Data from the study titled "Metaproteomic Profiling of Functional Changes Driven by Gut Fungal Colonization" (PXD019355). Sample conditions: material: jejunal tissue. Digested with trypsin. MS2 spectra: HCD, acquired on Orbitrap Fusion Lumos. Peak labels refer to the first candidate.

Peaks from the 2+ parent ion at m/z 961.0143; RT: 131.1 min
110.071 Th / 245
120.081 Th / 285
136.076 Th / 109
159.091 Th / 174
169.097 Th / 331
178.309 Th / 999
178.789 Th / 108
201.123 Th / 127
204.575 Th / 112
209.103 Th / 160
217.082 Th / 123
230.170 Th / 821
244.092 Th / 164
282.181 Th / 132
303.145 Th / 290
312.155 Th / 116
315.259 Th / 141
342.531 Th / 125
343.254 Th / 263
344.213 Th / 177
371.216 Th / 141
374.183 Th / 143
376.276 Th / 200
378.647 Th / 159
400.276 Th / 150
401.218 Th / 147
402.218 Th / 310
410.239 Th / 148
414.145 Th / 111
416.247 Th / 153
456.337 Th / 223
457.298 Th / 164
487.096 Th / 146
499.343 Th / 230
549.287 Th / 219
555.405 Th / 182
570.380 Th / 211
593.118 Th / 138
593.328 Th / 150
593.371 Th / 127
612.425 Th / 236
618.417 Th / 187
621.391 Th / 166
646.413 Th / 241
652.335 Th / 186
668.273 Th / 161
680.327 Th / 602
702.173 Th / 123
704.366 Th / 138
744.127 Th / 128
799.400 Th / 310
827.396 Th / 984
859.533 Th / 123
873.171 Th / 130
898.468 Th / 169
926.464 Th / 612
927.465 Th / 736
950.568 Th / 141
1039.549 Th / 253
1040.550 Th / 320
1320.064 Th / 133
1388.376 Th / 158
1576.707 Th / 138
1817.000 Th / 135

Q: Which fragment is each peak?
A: 303.145 y2, 374.183 y3, 402.218 b2, 549.287 b3, 680.327 b4, 827.396 b5, 926.464 b6, 1039.549 b7, 652.335 a4, 799.400 a5, 898.468 a6, 282.181 int IPA, 410.239 int PALQ, 110.071 imm(H), 120.081 imm(F), 230.170 whole tag, 1040.550 b7 13C

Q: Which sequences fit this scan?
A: {"[+229.1629]-GDFMFVIPALQVAHF": 0.99}

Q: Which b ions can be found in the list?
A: b2, b3, b4, b5, b6 and b7.

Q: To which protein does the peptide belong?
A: Pyrethroid hydrolase Ces2a (Ces2a, Q8QZR3), residues 411 to 425 (shared; other genes: 2).

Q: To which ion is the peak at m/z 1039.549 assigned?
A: The annotation at m/z 1039.549 is b7, which stands for the first 7 residues (GDFMFVI), charge 1+.

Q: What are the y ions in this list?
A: y2 and y3.